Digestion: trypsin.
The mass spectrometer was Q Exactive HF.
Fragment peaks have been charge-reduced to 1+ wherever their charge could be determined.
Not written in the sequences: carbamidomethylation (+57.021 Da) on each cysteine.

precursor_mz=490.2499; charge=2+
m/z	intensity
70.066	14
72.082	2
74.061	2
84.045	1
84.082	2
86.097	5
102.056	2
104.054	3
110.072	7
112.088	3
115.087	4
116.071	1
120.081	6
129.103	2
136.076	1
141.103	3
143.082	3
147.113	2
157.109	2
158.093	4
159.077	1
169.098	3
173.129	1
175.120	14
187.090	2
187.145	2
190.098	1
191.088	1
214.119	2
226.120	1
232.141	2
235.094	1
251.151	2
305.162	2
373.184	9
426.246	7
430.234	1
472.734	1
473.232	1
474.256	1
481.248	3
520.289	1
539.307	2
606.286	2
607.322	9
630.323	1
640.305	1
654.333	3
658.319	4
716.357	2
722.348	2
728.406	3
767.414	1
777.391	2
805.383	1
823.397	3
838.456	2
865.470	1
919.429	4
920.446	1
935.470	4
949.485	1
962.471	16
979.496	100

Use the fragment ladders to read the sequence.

The precursor's neutral mass is 978.485 Da, given m/z 490.2499 and charge 2+.

From a start of water plus a proton (19.018), the y ions read from the C-terminal end:
y1 175.120: +156.102 = R
y? 520.289: +345.169 = residues not identified by this step
y? 607.322: +87.033 = S
y? 722.348: +115.026 = D
y? 823.397: +101.049 = T
Interval from the last y ion to the full peptide (MH+): 156.10 = R

The b series goes from the N-terminus, and its starting value is a proton (1.007):
b? 373.184: +372.177 = a gap consistent with W + W
b? 658.319: +285.135 = a mass that would fit E + R, or V + W
b? 805.383: +147.064 = F
The whole peptide (MH+ - H2O) lies 156.10 above the last b ion, matching R

The complement of y 520.289 lies 198.11 from b 658.319: a mass that would fit P + T

Partial sequence: RTDS{198.11}FR.

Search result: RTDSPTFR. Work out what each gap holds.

The gap of 198.11 is PT, calculated 198.100.
Whole peptide: calculated 978.488 Da, measured 978.485.

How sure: very high, 99%
What each peak is: 175.120 is y1 | 520.289 is y4 | 607.322 is y5 | 722.348 is y6 | 823.397 is y7 | 373.184 is b3 | 658.319 is b6 | 805.383 is b7 | 157.109 is y1-H2O | 158.093 is y1-NH3 | 305.162 is y2-NH3 | 640.305 is b6-H2O | 630.323 is a6 | 777.391 is a7 | 481.248 is prec-H2O²⁺ | 979.496 is prec | 70.066 is P immonium | 74.061 is T immonium | 112.088 is R-NH3 immonium | 120.081 is F immonium